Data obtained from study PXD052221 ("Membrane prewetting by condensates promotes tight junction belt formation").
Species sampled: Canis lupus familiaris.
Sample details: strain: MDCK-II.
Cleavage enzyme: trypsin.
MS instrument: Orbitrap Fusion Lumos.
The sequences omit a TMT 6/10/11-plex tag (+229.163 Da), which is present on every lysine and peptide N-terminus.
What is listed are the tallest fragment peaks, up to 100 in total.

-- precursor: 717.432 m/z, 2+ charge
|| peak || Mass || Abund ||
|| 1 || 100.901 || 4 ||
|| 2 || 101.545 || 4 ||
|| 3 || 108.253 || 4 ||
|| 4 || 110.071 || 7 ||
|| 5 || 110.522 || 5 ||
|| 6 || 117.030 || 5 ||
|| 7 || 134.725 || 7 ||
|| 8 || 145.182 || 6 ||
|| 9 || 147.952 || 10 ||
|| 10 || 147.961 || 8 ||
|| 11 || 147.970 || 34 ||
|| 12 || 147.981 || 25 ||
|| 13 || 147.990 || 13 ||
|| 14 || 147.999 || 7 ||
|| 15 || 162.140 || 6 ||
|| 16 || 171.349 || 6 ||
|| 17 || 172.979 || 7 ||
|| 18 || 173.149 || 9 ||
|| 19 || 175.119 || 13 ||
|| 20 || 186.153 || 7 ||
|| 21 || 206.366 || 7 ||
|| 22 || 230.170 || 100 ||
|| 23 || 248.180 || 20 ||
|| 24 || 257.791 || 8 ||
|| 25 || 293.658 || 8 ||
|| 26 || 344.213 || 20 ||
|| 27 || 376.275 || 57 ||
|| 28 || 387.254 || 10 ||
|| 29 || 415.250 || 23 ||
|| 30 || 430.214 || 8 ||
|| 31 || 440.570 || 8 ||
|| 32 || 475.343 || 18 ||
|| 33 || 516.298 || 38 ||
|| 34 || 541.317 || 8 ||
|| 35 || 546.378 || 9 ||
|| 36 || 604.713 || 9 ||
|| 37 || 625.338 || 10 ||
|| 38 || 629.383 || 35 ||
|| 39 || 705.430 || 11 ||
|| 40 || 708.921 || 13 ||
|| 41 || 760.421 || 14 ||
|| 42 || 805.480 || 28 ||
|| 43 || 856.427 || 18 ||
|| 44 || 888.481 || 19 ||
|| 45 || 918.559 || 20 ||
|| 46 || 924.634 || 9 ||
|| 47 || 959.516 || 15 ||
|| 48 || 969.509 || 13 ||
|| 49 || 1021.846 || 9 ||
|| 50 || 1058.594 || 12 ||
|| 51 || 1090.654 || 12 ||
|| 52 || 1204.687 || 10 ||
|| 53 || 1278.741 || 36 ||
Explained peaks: 376.275: y1 +K | 475.343: y2 +V | 546.378: y3 +A | 805.480: y5 +MQ | 918.559: y6 +I | 1090.654: y8 +AT | 344.213: b1 +N | 415.250: b2 +A | 516.298: b3 +T | 629.383: b4 +I | 760.421: b5 +M | 888.481: b6 +Q | 959.516: b7 +A | 1058.594: b8 +V | 387.254: a2 | 708.921: prec-NH3++ | 430.214: MQAV internal | 230.170: cleaved tag
Peptide: NATIMQAVK (prob. 0.99)
Mods: only the fixed ones
Chemical formula: C57[13C]8H114N14[15N]2O17S
Bonds covered: 8 of 8
Species: Canis lupus
Precursor neutral mass: 1432.849 Da
Order taken from the database: none